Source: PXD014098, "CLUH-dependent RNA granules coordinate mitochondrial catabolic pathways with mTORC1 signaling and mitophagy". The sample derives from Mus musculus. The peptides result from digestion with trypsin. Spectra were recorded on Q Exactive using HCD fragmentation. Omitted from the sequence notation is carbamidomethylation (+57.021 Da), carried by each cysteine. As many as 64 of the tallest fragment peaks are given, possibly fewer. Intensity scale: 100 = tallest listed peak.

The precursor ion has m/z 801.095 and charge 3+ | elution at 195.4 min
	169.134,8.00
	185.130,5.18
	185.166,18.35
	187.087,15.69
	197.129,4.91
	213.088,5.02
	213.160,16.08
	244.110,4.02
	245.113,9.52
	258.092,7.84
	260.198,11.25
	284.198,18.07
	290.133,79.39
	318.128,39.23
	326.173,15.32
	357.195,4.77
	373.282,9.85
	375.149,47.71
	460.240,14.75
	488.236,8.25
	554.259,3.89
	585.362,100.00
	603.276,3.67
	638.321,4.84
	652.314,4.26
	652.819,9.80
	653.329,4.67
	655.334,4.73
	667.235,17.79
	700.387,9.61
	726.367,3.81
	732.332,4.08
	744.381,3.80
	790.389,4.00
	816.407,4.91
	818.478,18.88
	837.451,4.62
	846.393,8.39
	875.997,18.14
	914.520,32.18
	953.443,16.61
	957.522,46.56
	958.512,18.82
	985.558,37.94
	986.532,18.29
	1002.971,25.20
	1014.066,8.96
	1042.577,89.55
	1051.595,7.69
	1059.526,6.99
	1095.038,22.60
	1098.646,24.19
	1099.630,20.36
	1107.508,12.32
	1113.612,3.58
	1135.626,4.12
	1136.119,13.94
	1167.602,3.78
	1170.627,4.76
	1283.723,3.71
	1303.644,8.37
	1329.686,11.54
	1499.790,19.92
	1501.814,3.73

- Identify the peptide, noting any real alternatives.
  #1 MWGLYDGRQPVLAITDPDIIK | 0.99

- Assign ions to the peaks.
  260.198,y2 +IK
373.282,y3 +I
585.362,y5 +PD
700.387,y6 +D
914.520,y8 +IT
985.558,y9 +A
1098.646,y10 +L
818.478,y15 2+
875.997,y16 2+ +D
957.522,y17 2+ +Y
1014.066,y18 2+ +L
1042.577,y19 2+ +G
1135.626,y20 2+ +W
318.128,b2 +MW
375.149,b3 +G
488.236,b4 +L
1107.508,b9
554.259,b9 2+
652.314,b11 2+ +PV
744.381,b13 2+ +LA
290.133,a2
460.240,a4
169.134,int. PV-CO
185.130,int. LA
185.166,int. VL-CO
197.129,int. PV
213.088,int. DP
213.160,int. VL
244.110,int. WG
284.198,int. VLA
326.173,int. PDI
357.195,int. WGL

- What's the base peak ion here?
  m/z 585.362 corresponds to y5, i.e. the last 5 residues (PDIIK), charge 1+.

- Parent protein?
  Cytochrome P450 3A13 (Cyp3a13, Q64464), residues 71 to 91.